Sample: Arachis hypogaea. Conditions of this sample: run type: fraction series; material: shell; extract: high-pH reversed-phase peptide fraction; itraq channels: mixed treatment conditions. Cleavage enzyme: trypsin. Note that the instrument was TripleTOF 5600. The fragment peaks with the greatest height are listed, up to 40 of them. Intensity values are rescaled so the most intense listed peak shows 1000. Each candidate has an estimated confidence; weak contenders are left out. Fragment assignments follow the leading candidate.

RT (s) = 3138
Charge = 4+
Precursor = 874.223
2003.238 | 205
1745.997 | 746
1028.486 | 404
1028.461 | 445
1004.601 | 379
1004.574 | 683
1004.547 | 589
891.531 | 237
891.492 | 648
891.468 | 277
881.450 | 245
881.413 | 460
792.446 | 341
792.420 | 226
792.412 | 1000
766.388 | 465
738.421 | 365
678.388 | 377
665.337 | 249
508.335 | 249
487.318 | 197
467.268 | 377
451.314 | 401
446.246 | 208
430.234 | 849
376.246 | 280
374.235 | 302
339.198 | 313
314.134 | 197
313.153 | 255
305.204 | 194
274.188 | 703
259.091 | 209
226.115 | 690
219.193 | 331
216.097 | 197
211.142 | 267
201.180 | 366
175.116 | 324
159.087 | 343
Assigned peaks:
175.116,y(1)
274.188,y(2)
665.337,y(5)
678.388,b(4)
766.388,y(6)
792.412,b(5)
881.413,y(7)
891.492,b(6)
1004.574,b(7)
1028.461,y(8)
Shortlist:
- (itraq8)-SASQNVIPQLQSALPLVGQTEFN(deam)TFEDVR, good
Calculated monoisotopic mass: 3492.8043 Da | Bond coverage: 10 of 28 | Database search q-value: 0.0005 | Source protein: Lipoxygenase (Ahy_B09g095845, A0A444XH89) | Species: Arachis hypogaea | Precursor neutral mass: 3492.863 Da